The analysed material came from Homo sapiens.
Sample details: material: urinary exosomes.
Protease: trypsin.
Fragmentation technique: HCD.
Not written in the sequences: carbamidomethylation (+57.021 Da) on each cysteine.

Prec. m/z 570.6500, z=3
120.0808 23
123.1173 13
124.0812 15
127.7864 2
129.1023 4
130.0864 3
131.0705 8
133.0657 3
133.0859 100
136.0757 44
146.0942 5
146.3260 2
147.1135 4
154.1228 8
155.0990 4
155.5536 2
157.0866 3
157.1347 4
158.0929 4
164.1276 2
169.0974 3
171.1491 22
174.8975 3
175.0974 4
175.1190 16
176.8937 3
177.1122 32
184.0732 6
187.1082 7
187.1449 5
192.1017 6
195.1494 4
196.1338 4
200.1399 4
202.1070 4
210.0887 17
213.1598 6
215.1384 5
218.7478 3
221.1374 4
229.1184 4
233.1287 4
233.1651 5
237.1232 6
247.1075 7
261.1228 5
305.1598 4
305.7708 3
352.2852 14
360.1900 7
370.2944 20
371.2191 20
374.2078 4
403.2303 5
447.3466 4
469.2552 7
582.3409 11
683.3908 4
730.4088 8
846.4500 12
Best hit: YTLLPYLYTLFFR - 90%
Modified residues: none
Formula: C88H124N16O19
Calculated mass: 1708.9229 Da
Precursor error: +3.1 ppm
Measured neutral mass: 1708.928 Da
Order not fixed by the main ion series: Y1-L7
Fragment ions: 136.0757 [immonium Y]; 120.0808 [immonium F]; 175.1190 [y1]; 846.4500 [y6]; 582.3409 [y4]; 247.1075 [b2-18]; 360.1900 [b3-18]; 469.2552 [y3]; 237.1232 [a2]; 683.3908 [y5]; 374.2078 [internal-LPY]; 158.0929 [y1-17]; 305.1598 [y2-17]